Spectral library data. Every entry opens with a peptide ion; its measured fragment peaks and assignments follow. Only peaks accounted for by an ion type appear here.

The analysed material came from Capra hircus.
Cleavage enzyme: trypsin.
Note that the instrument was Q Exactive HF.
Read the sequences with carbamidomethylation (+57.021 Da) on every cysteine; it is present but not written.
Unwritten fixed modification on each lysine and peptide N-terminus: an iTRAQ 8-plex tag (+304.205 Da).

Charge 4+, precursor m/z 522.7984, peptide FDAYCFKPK
133.043 46 C(cam) immonium
136.076 100 Y immonium
235.108 7 internal-AY
274.688 22 y2++
280.111 10 internal-CF-CO
305.209 26 whole tag
308.107 4 internal-CF
451.314 49 y1
452.276 8 b1
490.840 4 y3++
548.367 47 y2
567.305 65 b2
610.349 6 a3
638.341 54 b3
644.389 5 y5++
740.400 4 internal-CFK
773.409 9 a4
801.401 13 b4
P(correct): 0.99

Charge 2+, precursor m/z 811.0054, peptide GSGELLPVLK
169.134 11 internal-PV-CO
197.129 14 internal-PV
310.213 9 internal-LPV
362.230 24 b1
421.268 5 a2
431.250 7 b2-H2O
449.261 9 b2
451.313 37 y1
488.275 3 b3-H2O
506.284 10 b3
564.398 19 y2
607.330 21 a4
635.326 87 b4
663.469 3 y3
720.413 18 a5
730.396 4 b5-H2O
742.506 3 y4-H2O
748.411 100 b5
760.519 45 y4
833.502 15 a6
843.484 7 b6-H2O
861.495 80 b6
873.606 6 y5
958.545 5 b7
986.697 3 y6
1029.618 5 a8
1057.599 12 b8
P(correct): 0.99

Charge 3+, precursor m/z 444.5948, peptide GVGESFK
102.055 34 E immonium
129.102 8 internal-VG-CO
157.097 4 internal-VG
159.077 7 internal-GE-CO
187.071 18 internal-GE
207.113 33 internal-SF-CO
235.108 2 internal-SF
256.093 7 internal-GES-H2O
274.104 3 internal-GES
299.695 6 y2++
305.209 10 whole tag
362.230 100 b1
433.304 29 a2
451.314 80 y1
461.299 39 b2
518.320 41 b3
598.382 14 y2
619.368 12 a4
647.362 25 b4
685.413 8 y3
706.400 4 a5
716.385 12 b5-H2O
734.395 6 b5
P(correct): 0.99

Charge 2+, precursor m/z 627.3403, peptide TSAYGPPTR
112.087 18 R-NH3 immonium
127.086 22 internal-GP-CO
136.076 45 Y immonium
155.081 21 internal-GP
158.093 13 y1-NH3
175.119 90 y1
199.108 10 internal-PT
255.145 11 y5-H2O++
356.195 25 y3-NH3
373.223 13 y3
406.257 13 b1
453.248 100 y4-NH3
470.273 42 y4
475.278 19 b2-H2O
493.291 16 b2
510.265 47 y5-NH3
527.291 66 y5
536.330 17 a3
546.315 17 b3-H2O
564.327 68 b3
618.339 19 p-H2O++
673.320 13 y6-NH3
690.353 47 y6
727.389 15 b4
761.396 33 y7
766.406 16 b5-H2O
784.414 64 b5
848.422 83 y8
P(correct): 0.99